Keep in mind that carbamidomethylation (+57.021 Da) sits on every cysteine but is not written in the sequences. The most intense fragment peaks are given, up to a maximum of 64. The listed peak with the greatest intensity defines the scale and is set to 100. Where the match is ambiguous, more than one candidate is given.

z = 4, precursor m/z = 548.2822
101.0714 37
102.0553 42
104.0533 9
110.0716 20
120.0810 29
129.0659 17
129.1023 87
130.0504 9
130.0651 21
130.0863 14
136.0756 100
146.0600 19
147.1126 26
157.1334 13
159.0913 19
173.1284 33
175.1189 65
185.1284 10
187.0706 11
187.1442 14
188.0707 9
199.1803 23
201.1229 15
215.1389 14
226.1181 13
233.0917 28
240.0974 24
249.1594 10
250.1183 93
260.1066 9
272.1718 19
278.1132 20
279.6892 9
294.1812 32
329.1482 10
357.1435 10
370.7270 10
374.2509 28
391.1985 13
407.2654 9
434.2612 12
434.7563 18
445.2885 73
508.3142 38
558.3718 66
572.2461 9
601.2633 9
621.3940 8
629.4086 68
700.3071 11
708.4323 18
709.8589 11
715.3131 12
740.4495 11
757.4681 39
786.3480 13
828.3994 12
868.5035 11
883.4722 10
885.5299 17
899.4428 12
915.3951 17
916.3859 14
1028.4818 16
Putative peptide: NYLWREENAEQQALAAKR (0.99)
Calculated monoisotopic mass: 2189.0978 Da
Precursor mass error: +0.9 ppm
Bonds covered: 9 of 17
Order not fixed by the main ion series: N1-Y2, W4-E10, A16-K17
Fragment annotation:
101.0714 imm(Q)
102.0553 imm(E)
136.0756 imm(Y)
157.1334 internal AL-CO
159.0913 imm(W)
175.1189 y1
185.1284 internal AL
250.1183 a2
278.1132 b2
279.6892 y5^2+
329.1482 internal AEQ
370.7270 y7-NH3^2+
374.2509 y3
391.1985 b3
434.7563 y8-NH3^2+
445.2885 y4
558.3718 y5
629.4086 y6
757.4681 y7
868.5035 y8-NH3
885.5299 y8

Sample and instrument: Source organism: Homo sapiens. The sample: material: peripheral blood mononuclear cells; treatment: untreated control; extract: nuclear proteins; method: Q Exactive LC-MS/MS. Digestion was done with trypsin. Dissociation method: HCD.